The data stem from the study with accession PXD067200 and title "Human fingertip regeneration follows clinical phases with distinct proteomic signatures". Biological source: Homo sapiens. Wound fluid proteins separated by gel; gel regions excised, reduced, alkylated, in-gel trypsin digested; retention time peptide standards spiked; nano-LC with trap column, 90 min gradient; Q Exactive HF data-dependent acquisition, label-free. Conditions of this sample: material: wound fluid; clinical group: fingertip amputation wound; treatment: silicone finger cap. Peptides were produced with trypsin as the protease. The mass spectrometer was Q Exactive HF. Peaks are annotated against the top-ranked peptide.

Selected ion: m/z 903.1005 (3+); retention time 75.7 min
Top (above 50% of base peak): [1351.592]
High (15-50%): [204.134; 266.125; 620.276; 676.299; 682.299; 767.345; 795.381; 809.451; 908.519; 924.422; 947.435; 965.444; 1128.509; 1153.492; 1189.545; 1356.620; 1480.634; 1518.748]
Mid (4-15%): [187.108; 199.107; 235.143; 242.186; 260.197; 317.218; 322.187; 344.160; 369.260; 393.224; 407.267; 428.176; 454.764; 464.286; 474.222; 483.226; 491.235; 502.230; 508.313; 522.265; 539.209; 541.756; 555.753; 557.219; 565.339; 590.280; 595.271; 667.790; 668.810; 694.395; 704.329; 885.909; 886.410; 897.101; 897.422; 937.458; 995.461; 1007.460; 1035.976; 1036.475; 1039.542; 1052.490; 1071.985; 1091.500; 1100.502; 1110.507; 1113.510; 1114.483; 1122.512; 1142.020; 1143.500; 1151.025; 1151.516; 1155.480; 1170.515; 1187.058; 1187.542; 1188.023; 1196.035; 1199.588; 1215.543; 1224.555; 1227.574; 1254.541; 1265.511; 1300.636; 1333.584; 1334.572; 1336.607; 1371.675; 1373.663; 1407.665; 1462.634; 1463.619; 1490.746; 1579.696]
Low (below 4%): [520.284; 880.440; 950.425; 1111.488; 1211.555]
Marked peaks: 204.134: y1 | 317.218: y2 | 464.286: y3 | 565.339: y4 | 937.458: y7 | 1052.490: y8 | 1189.545: y9 | 595.271: y9++ | 1336.607: y10 | 668.810: y10++ | 1407.665: y11 | 704.329: y11++ | 369.260: b3 | 809.451: b7 | 908.519: b8 | 454.764: b8++ | 520.284: b9++ | 1199.588: b10 | 1300.636: b11 | 1371.675: b12 | 1518.748: b13 | 885.909: b15++ | 1007.460: b17++ | 1071.985: b18++ | 1122.512: b19++ | 1196.035: b20++ | 187.108: y1-NH3 | 1113.510: b19-H2O++ | 1490.746: a13 | 897.101: precursor-H2O+++ | 897.422: precursor-NH3+++ | 886.410: b15++ isotope
Call: LVRPEVDVMC[Carbamidomethyl]TAFHDNEETFLK[Carbamidomethyl], probability 0.70; alternatively none of these, probability 0.30
Observed mass: 2706.280 Da